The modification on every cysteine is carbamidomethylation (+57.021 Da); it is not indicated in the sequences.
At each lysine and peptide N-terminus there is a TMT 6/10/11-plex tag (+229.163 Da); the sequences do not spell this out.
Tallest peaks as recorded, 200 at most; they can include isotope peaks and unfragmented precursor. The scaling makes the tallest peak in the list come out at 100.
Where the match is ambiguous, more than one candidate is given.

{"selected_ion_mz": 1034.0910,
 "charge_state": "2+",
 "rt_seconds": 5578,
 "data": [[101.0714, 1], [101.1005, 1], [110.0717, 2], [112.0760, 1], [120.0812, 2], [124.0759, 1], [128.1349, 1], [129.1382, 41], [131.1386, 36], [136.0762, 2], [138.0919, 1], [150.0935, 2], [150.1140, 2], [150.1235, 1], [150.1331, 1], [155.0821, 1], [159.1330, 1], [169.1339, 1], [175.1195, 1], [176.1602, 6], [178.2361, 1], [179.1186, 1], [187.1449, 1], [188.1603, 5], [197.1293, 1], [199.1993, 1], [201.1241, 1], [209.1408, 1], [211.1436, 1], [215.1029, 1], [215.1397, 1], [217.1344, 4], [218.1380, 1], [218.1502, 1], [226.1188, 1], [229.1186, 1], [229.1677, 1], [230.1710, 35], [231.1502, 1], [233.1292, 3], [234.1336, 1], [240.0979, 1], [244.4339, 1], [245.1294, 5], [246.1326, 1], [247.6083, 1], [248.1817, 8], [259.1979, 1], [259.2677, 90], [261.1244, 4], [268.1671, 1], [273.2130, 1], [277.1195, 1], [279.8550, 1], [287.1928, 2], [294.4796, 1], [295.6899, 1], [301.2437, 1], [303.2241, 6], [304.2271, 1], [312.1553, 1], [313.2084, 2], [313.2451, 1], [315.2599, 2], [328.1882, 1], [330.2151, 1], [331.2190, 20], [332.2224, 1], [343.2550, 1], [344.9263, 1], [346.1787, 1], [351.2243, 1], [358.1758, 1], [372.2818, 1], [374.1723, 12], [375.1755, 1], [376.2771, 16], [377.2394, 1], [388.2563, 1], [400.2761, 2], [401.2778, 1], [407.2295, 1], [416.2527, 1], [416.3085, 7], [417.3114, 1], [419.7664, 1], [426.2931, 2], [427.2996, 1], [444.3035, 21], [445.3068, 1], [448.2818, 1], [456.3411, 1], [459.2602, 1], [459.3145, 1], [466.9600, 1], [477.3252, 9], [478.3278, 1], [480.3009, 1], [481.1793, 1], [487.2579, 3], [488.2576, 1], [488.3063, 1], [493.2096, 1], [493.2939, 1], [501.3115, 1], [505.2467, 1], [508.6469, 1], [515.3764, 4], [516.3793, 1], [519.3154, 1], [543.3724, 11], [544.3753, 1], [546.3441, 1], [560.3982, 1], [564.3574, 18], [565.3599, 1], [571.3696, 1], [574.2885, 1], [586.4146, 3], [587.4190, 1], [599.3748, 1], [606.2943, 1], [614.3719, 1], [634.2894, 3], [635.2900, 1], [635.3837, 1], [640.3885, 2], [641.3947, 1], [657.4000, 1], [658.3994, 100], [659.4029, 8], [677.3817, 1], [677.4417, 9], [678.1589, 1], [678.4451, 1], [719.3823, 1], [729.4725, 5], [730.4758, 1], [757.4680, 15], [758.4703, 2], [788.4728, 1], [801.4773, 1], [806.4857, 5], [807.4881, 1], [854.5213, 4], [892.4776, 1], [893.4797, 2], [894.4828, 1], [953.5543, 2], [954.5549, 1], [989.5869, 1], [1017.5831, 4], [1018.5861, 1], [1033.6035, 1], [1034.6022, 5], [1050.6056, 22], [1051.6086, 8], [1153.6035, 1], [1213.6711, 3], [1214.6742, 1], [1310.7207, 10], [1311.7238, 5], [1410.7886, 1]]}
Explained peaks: 376.2771 = y1 | 477.3252 = y2 | 564.3574 = y3 | 677.4417 = y4 | 806.4857 = y5 | 953.5543 = y6 | 1050.6056 = y7 | 1213.6711 = y8 | 1310.7207 = y9 | 331.2190 = b1 | 444.3035 = b2 | 543.3724 = b3 | 658.3994 = b4 | 757.4680 = b5 | 854.5213 = b6 | 1017.5831 = b7 | 459.3145 = y2-H2O | 546.3441 = y3-H2O | 788.4728 = y5-H2O | 426.2931 = b2-H2O | 640.3885 = b4-H2O | 303.2241 = a1 | 416.3085 = a2 | 515.3764 = a3 | 729.4725 = a5 | 989.5869 = a7 | 169.1339 = int. VP-CO | 197.1293 = int. VP | 201.1241 = int. IS | 215.1029 = int. VD | 217.1344 = int. PF-CO | 233.1292 = int. PY-CO | 245.1294 = int. PF | 261.1244 = int. PY | 277.1195 = int. FE | 312.1553 = int. DVP | 328.1882 = int. LVD | 358.1758 = int. PYP | 374.1723 = int. PFE | 487.2579 = int. PFEI | 505.2467 = int. PYPF | 574.2885 = int. PFEIS | 634.2894 = int. PYPFE | 120.0812 = imm(F) | 136.0762 = imm(Y) | 230.1710 = whole tag | 128.1349 = tag reporter | 129.1382 = tag reporter | 131.1386 = tag reporter | 218.1380 = int. PF-CO M+1 | 234.1336 = int. PY-CO M+1 | 246.1326 = int. PF M+1 | 304.2271 = a1 M+1 | 332.2224 = b1 M+1 | 375.1755 = int. PFE M+1 | 417.3114 = a2 M+1 | 427.2996 = b2-H2O M+1 | 445.3068 = b2 M+1 | 478.3278 = y2 M+1 | 488.2576 = int. PFEI M+1 | 516.3793 = a3 M+1 | 544.3753 = b3 M+1 | 565.3599 = y3 M+1 | 635.2900 = int. PYPFE M+1 | 641.3947 = b4-H2O M+1 | 659.4029 = b4 M+1 | 678.4451 = y4 M+1 | 730.4758 = a5 M+1 | 758.4703 = b5 M+1 | 807.4881 = y5 M+1 | 954.5549 = y6 M+1 | 1018.5861 = b7 M+1 | 1051.6086 = y7 M+1 | 1214.6742 = y8 M+1 | 1311.7238 = y9 M+1
Putative IDs:
  TLVDVPYPFEISTK (firm)
Modified residues: only the fixed ones | Molecular formula: C92[13C]8H157N17[15N]2O27 | Monoisotopic mass: 2066.1705 Da | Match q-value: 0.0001 | Species: Bacillus subtilis | Residues whose order the peaks leave open: none

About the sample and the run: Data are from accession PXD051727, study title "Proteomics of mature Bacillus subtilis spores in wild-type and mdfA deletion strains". Origin (species): Bacillus subtilis PY79. enzyme=trypsin. What were the spectra measured on? Orbitrap Fusion.